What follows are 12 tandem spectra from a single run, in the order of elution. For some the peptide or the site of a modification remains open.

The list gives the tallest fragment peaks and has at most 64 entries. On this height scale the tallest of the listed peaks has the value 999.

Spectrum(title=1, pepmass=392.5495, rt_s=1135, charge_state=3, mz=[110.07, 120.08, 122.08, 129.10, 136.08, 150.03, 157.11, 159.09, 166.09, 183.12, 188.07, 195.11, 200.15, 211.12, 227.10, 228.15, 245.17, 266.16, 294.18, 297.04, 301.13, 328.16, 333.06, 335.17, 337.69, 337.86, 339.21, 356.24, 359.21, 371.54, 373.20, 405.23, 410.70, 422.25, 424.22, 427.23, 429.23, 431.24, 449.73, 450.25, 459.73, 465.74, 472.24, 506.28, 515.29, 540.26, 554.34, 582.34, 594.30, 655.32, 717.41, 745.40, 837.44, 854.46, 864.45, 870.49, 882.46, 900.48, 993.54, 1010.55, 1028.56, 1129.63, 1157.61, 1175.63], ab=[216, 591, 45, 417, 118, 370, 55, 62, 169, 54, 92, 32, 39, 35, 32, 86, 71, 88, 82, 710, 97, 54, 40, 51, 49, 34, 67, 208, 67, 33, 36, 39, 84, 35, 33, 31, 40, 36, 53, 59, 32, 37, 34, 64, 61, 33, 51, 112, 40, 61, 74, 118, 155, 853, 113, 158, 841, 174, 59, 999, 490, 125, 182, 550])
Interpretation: RAKPEYHKF
Match probability: 99%
PTMs: none
Monoisotopic mass: 1174.6247 Da
Explained intensity: 59%
From protein: Vigilin (HDLBP, Q00341)
Species: Homo sapiens
Residues the ladder does not order: R1-A2, P4-E5
Peaks accounted for:
166.09 y1
294.18 y2
431.24 y3
594.30 y4
410.70 y6++
228.15 b2
356.24 b3
582.34 b5
745.40 b6
373.20 b6++
882.46 b7
1010.55 b8
211.12 b2-NH3
339.21 b3-NH3
864.45 b7-H2O
200.15 a2
554.34 a5
717.41 a6
854.46 a7
1175.63 parent
227.10 internal PE
266.16 internal HK
301.13 internal YH
429.23 internal YHK
655.32 internal PEYHK
110.07 H immonium
120.08 F immonium
136.08 Y immonium

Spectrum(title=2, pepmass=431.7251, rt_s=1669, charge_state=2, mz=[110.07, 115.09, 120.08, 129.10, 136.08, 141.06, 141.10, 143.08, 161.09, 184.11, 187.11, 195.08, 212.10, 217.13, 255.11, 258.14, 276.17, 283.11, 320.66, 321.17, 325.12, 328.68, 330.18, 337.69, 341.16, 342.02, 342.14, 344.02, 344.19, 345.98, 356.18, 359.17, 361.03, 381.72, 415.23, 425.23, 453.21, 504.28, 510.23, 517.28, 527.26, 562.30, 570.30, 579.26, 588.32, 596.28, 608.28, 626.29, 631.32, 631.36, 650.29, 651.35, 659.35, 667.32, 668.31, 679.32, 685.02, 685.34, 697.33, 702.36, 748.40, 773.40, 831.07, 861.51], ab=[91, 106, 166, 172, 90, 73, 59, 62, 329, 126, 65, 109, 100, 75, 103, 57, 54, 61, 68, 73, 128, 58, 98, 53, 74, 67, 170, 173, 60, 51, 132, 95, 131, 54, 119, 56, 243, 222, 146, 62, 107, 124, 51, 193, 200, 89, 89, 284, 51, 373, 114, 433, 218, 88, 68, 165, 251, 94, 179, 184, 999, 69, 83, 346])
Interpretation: NPFKGSAAA
Match probability: 99%
PTMs: none
Monoisotopic mass: 861.4345 Da
Explained intensity: 41%
From protein: Chromodomain-helicase-DNA-binding protein 3 (CHD3, Q12873)
Species: Homo sapiens
Residues the ladder does not order: K4-S6
Peaks accounted for:
161.09 y2
504.28 y6
651.35 y7
748.40 y8
212.10 b2
359.17 b3
631.32 b6
702.36 b7
773.40 b8
143.08 y2-H2O
195.08 b2-NH3
341.16 b3-H2O
342.14 b3-NH3
527.26 b5-NH3
685.34 b7-NH3
184.11 a2
344.19 internal KGSA
517.28 internal PFKGS
588.32 internal PFKGSA
120.08 F immonium

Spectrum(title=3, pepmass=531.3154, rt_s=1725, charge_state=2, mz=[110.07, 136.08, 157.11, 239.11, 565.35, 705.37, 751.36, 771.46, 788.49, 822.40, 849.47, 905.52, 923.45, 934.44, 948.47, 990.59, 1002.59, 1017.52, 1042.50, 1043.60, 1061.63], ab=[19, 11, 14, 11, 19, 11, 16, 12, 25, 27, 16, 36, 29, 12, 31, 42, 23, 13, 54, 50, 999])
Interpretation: RPAPPLRPSA
Match probability: 60%
Peaks accounted for:
905.52 y9
788.49 b7
771.46 b7-NH3

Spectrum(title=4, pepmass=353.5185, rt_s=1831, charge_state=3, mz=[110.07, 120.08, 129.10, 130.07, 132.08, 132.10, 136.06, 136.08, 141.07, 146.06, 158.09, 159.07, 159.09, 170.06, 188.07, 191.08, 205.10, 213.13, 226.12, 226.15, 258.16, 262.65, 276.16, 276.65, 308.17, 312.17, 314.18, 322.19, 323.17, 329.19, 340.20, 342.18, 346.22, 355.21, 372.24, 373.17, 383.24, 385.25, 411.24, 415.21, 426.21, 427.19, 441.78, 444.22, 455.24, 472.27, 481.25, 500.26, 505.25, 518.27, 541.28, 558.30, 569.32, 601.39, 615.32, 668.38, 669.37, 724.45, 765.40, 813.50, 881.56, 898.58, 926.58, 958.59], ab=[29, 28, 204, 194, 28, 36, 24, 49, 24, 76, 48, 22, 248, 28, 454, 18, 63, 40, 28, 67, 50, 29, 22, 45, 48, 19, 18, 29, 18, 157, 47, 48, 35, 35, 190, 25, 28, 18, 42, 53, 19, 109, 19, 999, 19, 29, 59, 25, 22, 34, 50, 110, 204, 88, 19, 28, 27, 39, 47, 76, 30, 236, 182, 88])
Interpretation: RTADPKNAW
Match probability: 99%
PTMs: none
Monoisotopic mass: 1057.5305 Da
Explained intensity: 39%
From protein: Myelin basic protein (MBP, P02686)
Species: Homo sapiens
Residues the ladder does not order: R1-T2, N7-A8
Peaks accounted for:
205.10 y1
518.27 y4
615.32 y5
308.17 y5++
258.16 b2
329.19 b3
444.22 b4
541.28 b5
669.37 b6
500.26 y4-H2O
312.17 b3-NH3
426.21 b4-H2O
427.19 b4-NH3
765.40 b7-H2O
314.18 internal KNA
340.20 internal PKN
411.24 internal PKNA
159.09 W immonium

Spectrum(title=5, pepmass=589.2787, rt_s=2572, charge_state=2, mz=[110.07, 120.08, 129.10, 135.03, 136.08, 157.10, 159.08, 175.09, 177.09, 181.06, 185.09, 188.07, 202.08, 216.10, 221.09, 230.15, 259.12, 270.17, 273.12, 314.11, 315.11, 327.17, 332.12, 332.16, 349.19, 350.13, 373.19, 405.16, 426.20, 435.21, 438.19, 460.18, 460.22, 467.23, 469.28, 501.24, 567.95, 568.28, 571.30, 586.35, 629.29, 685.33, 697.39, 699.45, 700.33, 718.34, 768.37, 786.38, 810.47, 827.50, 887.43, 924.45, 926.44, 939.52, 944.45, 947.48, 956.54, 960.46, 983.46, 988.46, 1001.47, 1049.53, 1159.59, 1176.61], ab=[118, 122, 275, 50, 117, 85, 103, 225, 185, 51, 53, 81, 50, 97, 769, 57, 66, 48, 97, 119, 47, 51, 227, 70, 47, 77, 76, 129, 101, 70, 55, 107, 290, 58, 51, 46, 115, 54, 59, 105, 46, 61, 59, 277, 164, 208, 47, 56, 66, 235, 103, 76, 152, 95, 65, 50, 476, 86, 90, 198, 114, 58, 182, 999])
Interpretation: SPFQPQTTGGSA
Match probability: 99%
PTMs: none
Monoisotopic mass: 1176.5411 Da
Explained intensity: 27%
From protein: Arf-GAP domain and FG repeat-containing protein 1 (AGFG1, P52594)
Species: Homo sapiens
Residues the ladder does not order: S1-P2, P5-Q6, S11-A12
Peaks accounted for:
177.09 y2
718.34 y8
185.09 b2
332.16 b3
460.22 b4
685.33 b6
786.38 b7
887.43 b8
944.45 b9
1001.47 b10
159.08 y2-H2O
216.10 y3-H2O
273.12 y4-H2O
700.33 y8-H2O
768.37 b7-H2O
926.44 b9-H2O
983.46 b10-H2O
157.10 a2
202.08 internal GGS
327.17 internal PQT
373.19 internal PFQ
120.08 F immonium

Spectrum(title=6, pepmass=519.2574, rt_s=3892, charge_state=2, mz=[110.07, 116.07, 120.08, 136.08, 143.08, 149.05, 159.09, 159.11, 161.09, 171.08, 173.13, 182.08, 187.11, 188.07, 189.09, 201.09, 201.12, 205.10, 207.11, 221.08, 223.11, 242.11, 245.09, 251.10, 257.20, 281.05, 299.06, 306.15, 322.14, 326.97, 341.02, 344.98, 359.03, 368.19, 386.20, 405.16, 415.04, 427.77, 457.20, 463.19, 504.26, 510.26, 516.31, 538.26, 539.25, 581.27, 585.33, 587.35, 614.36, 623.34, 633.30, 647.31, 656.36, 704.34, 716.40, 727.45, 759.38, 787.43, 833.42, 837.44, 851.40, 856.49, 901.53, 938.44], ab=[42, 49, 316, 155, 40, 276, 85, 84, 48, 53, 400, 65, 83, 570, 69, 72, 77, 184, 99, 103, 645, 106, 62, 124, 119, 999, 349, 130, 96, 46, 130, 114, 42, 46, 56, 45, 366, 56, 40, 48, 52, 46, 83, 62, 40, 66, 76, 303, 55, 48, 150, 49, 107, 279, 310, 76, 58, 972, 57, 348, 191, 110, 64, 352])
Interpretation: VSFAEKNGW
Match probability: 99%
PTMs: none
Monoisotopic mass: 1036.4978 Da
Explained intensity: 18%
From protein: NADH dehydrogenase [ubiquinone] iron-sulfur protein 4, mitochondrial (NDUFS4, O43181)
Species: Homo sapiens
Residues the ladder does not order: K6-G8
Peaks accounted for:
205.10 y1
504.26 y4
633.30 y5
704.34 y6
851.40 y7
938.44 y8
187.11 b2
833.42 b8
159.11 a2
120.08 F immonium
159.09 W immonium
Looks chimeric with: SYAEALREV, 2+, precursor 519.27. Ions: b2 251.10, b3 322.14, y4 516.31, y5 587.35, y6 716.40, y7 787.43

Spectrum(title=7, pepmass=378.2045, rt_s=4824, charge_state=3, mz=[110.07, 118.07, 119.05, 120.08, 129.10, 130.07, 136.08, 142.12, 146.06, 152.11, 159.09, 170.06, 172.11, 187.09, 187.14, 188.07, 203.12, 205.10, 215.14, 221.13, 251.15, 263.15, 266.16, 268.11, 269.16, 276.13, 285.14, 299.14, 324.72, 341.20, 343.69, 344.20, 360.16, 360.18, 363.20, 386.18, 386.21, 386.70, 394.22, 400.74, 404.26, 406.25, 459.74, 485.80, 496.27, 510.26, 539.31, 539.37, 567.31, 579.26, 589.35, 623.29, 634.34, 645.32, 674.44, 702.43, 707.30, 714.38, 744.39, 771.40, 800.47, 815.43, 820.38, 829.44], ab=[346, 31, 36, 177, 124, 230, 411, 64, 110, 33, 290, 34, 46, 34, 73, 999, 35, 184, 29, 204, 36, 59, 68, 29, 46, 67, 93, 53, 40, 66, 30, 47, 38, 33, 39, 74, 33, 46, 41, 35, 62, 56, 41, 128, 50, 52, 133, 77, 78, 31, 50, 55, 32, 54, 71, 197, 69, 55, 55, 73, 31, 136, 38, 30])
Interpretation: LTFHKMVAW
Match probability: 99%
PTMs: none
Monoisotopic mass: 1131.5899 Da
Explained intensity: 26%
From protein: NADPH oxidase 2 (CYBB, P04839)
Species: Homo sapiens
Residues the ladder does not order: K5-V7
Peaks accounted for:
205.10 y1
276.13 y2
634.34 y5
771.40 y6
459.74 y7++
510.26 y8++
215.14 b2
187.09 y1-H2O
344.20 b3-H2O
187.14 a2
386.18 internal TFH
496.27 internal HKMV
110.07 H immonium
120.08 F immonium
159.09 W immonium

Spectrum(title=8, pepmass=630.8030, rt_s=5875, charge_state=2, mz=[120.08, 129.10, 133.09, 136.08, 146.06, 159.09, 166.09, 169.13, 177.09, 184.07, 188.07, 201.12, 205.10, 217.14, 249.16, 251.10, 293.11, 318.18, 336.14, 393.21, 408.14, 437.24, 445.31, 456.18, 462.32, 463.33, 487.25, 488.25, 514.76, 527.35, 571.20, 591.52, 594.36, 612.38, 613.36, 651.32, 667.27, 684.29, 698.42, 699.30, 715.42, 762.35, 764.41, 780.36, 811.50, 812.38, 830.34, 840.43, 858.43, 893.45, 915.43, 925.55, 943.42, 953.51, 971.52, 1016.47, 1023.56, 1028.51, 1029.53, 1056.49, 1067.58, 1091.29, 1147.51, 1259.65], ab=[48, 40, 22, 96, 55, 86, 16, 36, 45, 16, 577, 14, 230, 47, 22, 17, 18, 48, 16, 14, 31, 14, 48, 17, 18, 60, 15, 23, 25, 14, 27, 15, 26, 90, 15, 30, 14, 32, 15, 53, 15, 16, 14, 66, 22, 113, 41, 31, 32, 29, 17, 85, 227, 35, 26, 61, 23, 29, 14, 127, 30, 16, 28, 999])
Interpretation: IMKDYEYLW
Match probability: 99%
PTMs: none
Monoisotopic mass: 1259.5896 Da
Explained intensity: 25%
From protein: Probable ATP-dependent RNA helicase DDX60 (DDX60, Q8IY21)
Species: Homo sapiens
Residues the ladder does not order: K3-D4
Peaks accounted for:
205.10 y1
318.18 y2
1016.47 y7
1147.51 y8
488.25 b4
651.32 b5
780.36 b6
943.42 b7
762.35 b6-H2O
217.14 a2
915.43 a7
408.14 internal DYE
456.18 internal YEY
571.20 internal DYEY
136.08 Y immonium
159.09 W immonium
Looks chimeric with: KSVLVGNINMW, 2+, precursor 630.84. Ions: y2 336.14, b5 527.35, b7 698.42, b8 811.50, b9 925.55

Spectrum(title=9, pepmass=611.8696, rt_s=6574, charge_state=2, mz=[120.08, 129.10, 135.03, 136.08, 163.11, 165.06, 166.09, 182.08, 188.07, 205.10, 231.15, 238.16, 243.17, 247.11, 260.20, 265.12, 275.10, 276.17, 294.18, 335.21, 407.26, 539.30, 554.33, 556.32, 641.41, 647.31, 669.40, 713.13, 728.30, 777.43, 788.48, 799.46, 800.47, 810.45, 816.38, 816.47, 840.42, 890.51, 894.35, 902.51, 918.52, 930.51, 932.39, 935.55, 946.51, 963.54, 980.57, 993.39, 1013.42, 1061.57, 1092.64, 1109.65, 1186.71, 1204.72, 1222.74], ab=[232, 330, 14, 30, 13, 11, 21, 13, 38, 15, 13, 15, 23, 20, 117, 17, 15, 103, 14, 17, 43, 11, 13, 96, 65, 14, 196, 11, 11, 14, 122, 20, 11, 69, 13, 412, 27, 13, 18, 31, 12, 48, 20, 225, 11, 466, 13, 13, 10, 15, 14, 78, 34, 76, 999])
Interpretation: RTALNLFFKL
Match probability: 90%
PTMs: none
Monoisotopic mass: 1221.7234 Da
Explained intensity: 71%
From protein: Coatomer subunit alpha (COPA, P53621)
Species: Homo sapiens
Residues the ladder does not order: R1-N5, K9-L10
Peaks accounted for:
260.20 y2
407.26 y3
554.33 y4
556.32 b5
669.40 b6
335.21 b6++
816.47 b7
963.54 b8
243.17 y2-NH3
539.30 b5-NH3
946.51 b8-NH3
641.41 a6
788.48 a7
935.55 a8
1222.74 parent
120.08 F immonium

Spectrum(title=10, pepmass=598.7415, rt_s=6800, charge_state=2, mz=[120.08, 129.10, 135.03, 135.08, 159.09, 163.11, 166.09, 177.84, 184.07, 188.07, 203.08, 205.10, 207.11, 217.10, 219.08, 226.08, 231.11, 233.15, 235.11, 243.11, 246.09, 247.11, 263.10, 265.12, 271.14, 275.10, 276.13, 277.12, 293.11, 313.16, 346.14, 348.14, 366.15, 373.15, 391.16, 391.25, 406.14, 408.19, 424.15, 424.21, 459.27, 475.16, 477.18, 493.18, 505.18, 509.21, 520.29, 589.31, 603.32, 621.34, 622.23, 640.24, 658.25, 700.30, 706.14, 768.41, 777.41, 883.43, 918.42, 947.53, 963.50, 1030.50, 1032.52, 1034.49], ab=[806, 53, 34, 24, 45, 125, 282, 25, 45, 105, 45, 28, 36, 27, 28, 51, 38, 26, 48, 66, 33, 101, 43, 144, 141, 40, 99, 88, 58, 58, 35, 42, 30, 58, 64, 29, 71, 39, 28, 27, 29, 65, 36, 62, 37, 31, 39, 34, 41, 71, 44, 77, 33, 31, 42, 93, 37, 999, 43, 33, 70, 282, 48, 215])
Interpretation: EYMSFMNQF
Match probability: 99%
PTMs: none
Monoisotopic mass: 1195.4678 Da
Explained intensity: 35%
From protein: Disabled homolog 2-interacting protein (DAB2IP, Q5VWQ8)
Species: Homo sapiens
Residues the ladder does not order: E1-Y2, S4-F5, N7-Q8
Peaks accounted for:
166.09 y1
408.19 y3
293.11 b2
424.15 b3
658.25 b5
276.13 y2-H2O
277.12 y2-NH3
391.16 y3-NH3
275.10 b2-H2O
406.14 b3-H2O
493.18 b4-H2O
640.24 b5-H2O
265.12 a2
348.14 internal MSF-H2O
366.15 internal MSF
120.08 F immonium
Looks chimeric with: RYVTTFDFF, 2+, precursor 598.29. Ions: y2 313.16, b4 520.29, b5 621.34, b6 768.41, b7 883.43, b8 1030.50

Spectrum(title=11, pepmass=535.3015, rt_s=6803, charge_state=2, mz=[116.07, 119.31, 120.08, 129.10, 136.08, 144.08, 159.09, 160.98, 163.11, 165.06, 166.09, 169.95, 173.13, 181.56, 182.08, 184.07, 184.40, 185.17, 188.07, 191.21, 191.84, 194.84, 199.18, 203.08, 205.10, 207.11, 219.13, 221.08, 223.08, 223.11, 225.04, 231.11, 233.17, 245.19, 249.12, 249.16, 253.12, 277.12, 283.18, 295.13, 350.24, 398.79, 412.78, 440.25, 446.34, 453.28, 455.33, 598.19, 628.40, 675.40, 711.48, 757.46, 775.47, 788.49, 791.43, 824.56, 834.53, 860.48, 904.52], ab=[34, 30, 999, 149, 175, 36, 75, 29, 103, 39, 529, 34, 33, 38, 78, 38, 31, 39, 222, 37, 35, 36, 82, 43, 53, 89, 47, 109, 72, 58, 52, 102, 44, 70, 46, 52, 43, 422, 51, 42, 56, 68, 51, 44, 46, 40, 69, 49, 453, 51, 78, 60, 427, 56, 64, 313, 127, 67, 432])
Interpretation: KTTLALFEF
Match probability: 90%
PTMs: none
Monoisotopic mass: 1068.5855 Da
Explained intensity: 50%
From protein: Conserved oligomeric Golgi complex subunit 6 (COG6, Q9Y2V7)
Species: Homo sapiens
Residues the ladder does not order: K1-L6
Peaks accounted for:
166.09 y1
295.13 y2
628.40 b6
775.47 b7
904.52 b8
277.12 y2-H2O
249.16 b5-H2O++
757.46 b7-H2O
120.08 F immonium

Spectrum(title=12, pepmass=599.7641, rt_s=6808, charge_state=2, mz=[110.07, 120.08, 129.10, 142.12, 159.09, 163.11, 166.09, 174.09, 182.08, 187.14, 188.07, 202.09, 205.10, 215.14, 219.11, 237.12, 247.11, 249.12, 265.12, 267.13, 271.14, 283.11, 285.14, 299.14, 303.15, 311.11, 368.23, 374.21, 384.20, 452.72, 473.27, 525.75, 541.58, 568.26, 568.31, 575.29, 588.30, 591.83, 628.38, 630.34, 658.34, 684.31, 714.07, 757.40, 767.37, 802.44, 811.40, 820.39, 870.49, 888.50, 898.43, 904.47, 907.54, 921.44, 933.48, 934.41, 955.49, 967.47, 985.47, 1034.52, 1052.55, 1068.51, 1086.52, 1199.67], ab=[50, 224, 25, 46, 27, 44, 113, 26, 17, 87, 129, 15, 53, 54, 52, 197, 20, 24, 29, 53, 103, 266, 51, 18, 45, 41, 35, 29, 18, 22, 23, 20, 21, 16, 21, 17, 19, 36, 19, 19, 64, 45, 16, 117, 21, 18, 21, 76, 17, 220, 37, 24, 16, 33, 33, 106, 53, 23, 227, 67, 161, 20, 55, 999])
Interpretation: TYSYSFFHF
Match probability: 99%
PTMs: none
Monoisotopic mass: 1197.5131 Da
Explained intensity: 19%
Residues the ladder does not order: T1-Y2, S3-Y4, S5-F7
Peaks accounted for:
166.09 y1
303.15 y2
684.31 y5
934.41 y7
265.12 b2
285.14 y2-H2O
247.11 b2-H2O
237.12 a2
110.07 H immonium
120.08 F immonium

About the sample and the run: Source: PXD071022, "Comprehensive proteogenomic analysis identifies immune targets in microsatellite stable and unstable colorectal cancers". Sample origin: Homo sapiens. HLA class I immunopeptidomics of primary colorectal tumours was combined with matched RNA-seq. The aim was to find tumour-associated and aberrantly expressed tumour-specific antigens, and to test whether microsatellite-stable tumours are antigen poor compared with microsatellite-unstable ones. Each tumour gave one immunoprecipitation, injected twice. Experimental condition: material: primary tumor tissue (colon); clinical group: colorectal adenocarcinoma; extract: HLA class I peptides (W6/32 immunoprecipitation). No protease digestion was performed before the peptides were measured. Mass spectrometer: Orbitrap Ascend.